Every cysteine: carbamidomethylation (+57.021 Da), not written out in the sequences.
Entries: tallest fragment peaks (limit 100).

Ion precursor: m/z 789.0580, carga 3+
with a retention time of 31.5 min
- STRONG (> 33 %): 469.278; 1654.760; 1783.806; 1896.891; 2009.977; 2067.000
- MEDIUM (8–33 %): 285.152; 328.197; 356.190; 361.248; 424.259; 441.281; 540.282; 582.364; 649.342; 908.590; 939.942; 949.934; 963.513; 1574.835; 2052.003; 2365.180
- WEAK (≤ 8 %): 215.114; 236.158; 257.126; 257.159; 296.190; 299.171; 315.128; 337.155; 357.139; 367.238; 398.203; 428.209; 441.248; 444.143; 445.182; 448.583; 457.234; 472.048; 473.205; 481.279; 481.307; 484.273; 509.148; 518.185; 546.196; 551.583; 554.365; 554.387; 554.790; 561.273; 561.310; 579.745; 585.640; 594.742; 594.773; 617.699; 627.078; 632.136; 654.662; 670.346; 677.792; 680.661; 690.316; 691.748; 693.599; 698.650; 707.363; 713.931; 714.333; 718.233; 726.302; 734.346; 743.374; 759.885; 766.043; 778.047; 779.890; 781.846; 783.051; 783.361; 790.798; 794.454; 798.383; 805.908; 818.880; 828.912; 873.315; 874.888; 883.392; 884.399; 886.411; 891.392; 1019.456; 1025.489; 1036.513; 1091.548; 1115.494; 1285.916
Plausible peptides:
* AGGLGIIETSSGETENCKAEITK (prob. 90%)
Error: +1.8 ppm; Intensity explained: 49%; Protein's organism: Caulobacter vibrioides; Precursor neutral mass: 2364.152 Da
Assigned peaks: b4 (299.171) | a5 (328.197) | b5 (356.190) | y3 (361.248) | a6 (441.281) | b6 (469.278) | a7 (554.365) | b7 (582.364) | precursor-18(3+) (783.051) | b9-18 (794.454) | y15-18(2+) (818.880) | y16-18(2+) (883.392) | y17-18(2+) (939.942) | y19-17(2+) (1025.489) | y15 (1654.760) | y16 (1783.806) | y17 (1896.891) | y18 (2009.977) | y19 (2067.000)

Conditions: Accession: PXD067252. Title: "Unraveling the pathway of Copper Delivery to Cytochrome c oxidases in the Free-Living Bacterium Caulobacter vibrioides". Sample from Caulobacter vibrioides NA1000. Sample details: strain: NA1000; material: whole cells. The digestion used trypsin. Acquisition instrument: timsTOF Pro.